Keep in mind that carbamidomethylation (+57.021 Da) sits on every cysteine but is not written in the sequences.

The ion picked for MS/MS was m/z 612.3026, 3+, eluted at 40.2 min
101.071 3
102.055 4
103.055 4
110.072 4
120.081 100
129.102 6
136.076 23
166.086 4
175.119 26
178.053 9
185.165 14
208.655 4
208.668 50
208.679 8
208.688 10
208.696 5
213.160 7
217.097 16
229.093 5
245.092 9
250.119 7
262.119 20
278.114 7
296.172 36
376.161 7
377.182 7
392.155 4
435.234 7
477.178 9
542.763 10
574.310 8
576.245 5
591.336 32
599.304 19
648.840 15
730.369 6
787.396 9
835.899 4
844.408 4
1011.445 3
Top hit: FNNYVLGTYGDPYRR - confident, 99%
PTMs: none
Elemental formula: C84H119N23O24
Precursor mass error: +3.3 ppm
Order not shown by the fragments: G7-D11, P12-R14
Peak labels:
- 120.081: F immonium
- 136.076: Y immonium
- 175.119: y(1)
- 185.165: VL-CO internal
- 213.160: VL internal
- 229.093: NN internal
- 245.092: b(2)-NH3
- 250.119: NY-CO internal
- 262.119: b(2)
- 278.114: NY internal
- 296.172: y(4)++
- 376.161: b(3)
- 377.182: NYV internal
- 392.155: NNY internal
- 542.763: y(9)++
- 574.310: y(4)-NH3
- 591.336: y(4)
- 599.304: y(10)++
- 648.840: y(11)++
- 730.369: y(12)++
- 787.396: y(13)++
- 835.899: y(14)-NH3++
- 844.408: y(14)++

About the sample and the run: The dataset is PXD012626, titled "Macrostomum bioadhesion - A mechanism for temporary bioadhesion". The biological source of the sample is Macrostomum lignano. Sample conditions: strain: DV1; material: tail tissue; extract: deglycosylated. The protein sample was treated with trypsin for digestion. The fragmentation method was HCD, and the measurements were made on Q Exactive.